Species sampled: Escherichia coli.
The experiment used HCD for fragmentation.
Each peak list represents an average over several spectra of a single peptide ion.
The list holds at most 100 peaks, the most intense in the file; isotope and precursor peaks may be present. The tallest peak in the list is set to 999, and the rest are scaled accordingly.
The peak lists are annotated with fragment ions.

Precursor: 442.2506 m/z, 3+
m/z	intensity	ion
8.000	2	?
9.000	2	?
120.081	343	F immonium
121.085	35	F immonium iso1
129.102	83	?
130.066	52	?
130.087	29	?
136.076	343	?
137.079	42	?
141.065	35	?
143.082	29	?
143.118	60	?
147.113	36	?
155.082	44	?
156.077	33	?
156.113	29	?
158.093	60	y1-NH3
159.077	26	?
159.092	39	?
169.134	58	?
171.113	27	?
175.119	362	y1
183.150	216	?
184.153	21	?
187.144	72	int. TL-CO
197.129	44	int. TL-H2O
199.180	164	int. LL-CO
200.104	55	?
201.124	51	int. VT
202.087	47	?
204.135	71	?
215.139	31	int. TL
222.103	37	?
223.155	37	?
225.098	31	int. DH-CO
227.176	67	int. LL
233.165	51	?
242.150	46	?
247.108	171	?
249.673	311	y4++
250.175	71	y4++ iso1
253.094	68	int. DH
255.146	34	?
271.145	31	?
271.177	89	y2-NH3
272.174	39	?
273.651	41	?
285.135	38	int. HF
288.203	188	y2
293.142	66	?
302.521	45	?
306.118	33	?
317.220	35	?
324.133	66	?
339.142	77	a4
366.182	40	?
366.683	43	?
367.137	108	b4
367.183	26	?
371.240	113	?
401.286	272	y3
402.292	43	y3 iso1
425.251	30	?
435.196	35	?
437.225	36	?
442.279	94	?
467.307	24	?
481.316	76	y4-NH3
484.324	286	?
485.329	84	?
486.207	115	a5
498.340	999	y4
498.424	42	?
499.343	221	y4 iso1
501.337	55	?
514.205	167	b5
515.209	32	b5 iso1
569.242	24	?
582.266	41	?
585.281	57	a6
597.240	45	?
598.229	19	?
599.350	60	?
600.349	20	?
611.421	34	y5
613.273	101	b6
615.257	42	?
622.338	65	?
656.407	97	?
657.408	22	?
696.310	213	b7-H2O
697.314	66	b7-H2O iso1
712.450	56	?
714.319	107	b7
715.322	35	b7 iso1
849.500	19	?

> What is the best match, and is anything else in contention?
GGDHFVTLPLLR [99%]

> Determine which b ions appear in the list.
b4, b5, b6 and b7.